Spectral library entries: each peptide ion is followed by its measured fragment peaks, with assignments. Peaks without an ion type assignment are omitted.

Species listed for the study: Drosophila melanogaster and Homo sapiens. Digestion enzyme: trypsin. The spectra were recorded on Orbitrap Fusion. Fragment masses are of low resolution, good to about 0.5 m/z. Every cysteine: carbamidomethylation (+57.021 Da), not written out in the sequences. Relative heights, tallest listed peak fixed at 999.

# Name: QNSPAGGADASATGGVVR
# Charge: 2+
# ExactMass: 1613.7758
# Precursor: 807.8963
[157.1 167] <y_1-H2O>
[243.0 158] <b_2>
[313.1 233] <b_3-NH3>
[330.2 298] <b_3>
[469.2 163] <y_5-H2O>
[487.3 169] <y_5>
[527.2 334] <a_6>
[588.2 164] <y_6>
[643.6 694] <y_15++>
[683.4 200] <b_8>
[746.3 200] <y_8>
[798.9 999] <parent-H2O++>
[817.2 287] <y_9>
[932.4 266] <y_10>
[1060.5 222] <y_12>
[1117.4 333] <y_13>
Conf.: secure, 99%

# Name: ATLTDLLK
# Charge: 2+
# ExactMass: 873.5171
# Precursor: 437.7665
[129.2 176] <y_1-H2O>
[145.2 745] <a_2>
[147.2 342] <y_1>
[155.2 112] <b_2-H2O>
[173.1 469] <b_2>
[242.2 103] <y_2-H2O>
[260.3 341] <y_2>
[268.2 95] <b_3-H2O>
[373.3 257] <y_3>
[488.2 221] <y_4>
[589.3 999] <y_5>
[590.3 286] <y_5 M+1>
[684.3 91] <y_6-H2O>
[702.4 937] <y_6>
[703.3 335] <y_6 M+1>
[803.4 162] <y_7>
Conf.: secure, 99%

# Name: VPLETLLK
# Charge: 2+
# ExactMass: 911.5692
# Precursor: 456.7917
[129.1 117] <y_1-H2O>
[147.1 167] <y_1>
[169.1 100] <a_2>
[197.1 66] <b_2>
[260.2 85] <y_2>
[407.4 999] <y_7++>
[439.2 46] <b_4>
[474.3 78] <y_4>
[603.3 238] <y_5>
[604.3 58] <y_5 M+1>
[716.4 320] <y_6>
[717.3 111] <y_6 M+1>
[813.4 205] <y_7>
[814.3 85] <y_7 M+1>
Conf.: secure, 99%

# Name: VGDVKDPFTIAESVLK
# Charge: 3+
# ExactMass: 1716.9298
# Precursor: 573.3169
[120.1 428] <immonium F>
[147.1 278] <y_1>
[157.1 286] <b_2>
[260.2 344] <y_2>
[272.1 200] <b_3>
[446.3 187] <y_4>
[614.3 297] <b_6>
[646.3 999] <y_6>
[647.3 292] <y_6 M+1>
[711.3 200] <b_7>
[759.3 519] <y_7>
[760.4 159] <y_7 M+1>
[858.3 210] <b_8>
[860.4 440] <y_8>
[861.4 152] <y_8 M+1>
[941.3 173] <b_9-H2O>
[959.4 258] <b_9>
[1104.5 197] <y_10>
Conf.: secure, 99%

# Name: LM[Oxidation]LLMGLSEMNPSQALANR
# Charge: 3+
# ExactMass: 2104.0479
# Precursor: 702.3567
[261.1 174] <b_2>
[289.1 114] <y_2>
[360.2 175] <y_3>
[374.2 240] <b_3>
[428.8 447] <y_8++>
[473.2 197] <y_4>
[487.3 126] <b_4>
[544.3 325] <y_5>
[672.3 255] <y_6>
[675.3 165] <b_6>
[759.3 283] <y_7>
[760.3 151] <y_7 M+1>
[788.3 108] <b_7>
[838.3 83] <y_8-H2O>
[856.3 999] <y_8>
[873.4 121] <b_16++>
[970.4 276] <y_9>
[971.3 95] <y_9 M+1>
[986.5 100] <b_9-H2O>
[1004.5 102] <b_9>
[1101.4 82] <y_10>
Conf.: secure, 99%